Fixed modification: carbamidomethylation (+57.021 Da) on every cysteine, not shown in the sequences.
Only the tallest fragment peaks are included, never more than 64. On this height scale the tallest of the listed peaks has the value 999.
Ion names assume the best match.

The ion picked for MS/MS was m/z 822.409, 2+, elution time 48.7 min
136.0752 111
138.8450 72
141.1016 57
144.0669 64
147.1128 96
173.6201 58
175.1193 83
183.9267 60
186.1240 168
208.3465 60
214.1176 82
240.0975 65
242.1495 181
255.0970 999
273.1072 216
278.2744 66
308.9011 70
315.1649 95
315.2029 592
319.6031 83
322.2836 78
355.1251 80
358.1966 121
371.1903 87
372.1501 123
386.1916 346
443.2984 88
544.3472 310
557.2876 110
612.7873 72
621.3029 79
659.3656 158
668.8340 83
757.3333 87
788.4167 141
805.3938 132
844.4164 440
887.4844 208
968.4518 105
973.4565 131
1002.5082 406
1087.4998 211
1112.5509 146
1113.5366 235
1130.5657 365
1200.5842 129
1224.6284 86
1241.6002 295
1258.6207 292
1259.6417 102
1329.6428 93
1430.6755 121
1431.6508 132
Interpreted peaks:
| m/z | ion |
|---|---|
| 255.0970 | b2-H2O |
| 315.2029 | y3 |
| 1002.5082 | y9 |
| 1130.5657 | y10 |
| 386.1916 | b3 |
| 544.3472 | y5 |
| 1241.6002 | y11-NH3 |
| 1258.6207 | y11 |
| 1113.5366 | y10-NH3 |
| 273.1072 | b2 |
| 887.4844 | y8 |
| 242.1495 | internal-LQ |
| 659.3656 | y6 |
| 1112.5509 | y10-H2O |
| 788.4167 | y7 |
| 372.1501 | internal-QQD |
| 358.1966 | a3 |
| 147.1128 | y1 |
| 443.2984 | y4 |
| 757.3333 | b6 |
| 371.1903 | internal-ELQ |
| 621.3029 | y11-NH3 2+ |
| 144.0669 | b1 |
ID: [Acetyl]-TELQQDVEDTKPAK
Posterior probability: 0.99
Mods: acetylation on the N-terminus; Elemental formula: C69H114N18O28; Theoretical neutral mass: 1642.8050 Da; Bonds covered: 12 of 13; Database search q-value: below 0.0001; Source protein: GRAM domain-containing protein 2B (GRAMD2B, Q96HH9); Residues: 2-15; Species: Homo sapiens
Apparently also in the isolation window: NVTELNEPLSNEER, charge 2, m/z 822.40; its peaks: y1 175.1193, b2 214.1176, b3 315.1649, y7 844.4164, y8 973.4565, y9 1087.4998, y10 1200.5842, y12 1430.6755

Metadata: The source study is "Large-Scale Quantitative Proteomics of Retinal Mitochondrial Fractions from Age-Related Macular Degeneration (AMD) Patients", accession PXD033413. The specimen is from Homo sapiens. Recorded for this sample: material: retinal pigment epithelium, organelle-enriched fraction; clinical group: early AMD (Minnesota Grading System stage 2). Cleaved with trypsin. Measurements were performed with Orbitrap Fusion Lumos as the instrument.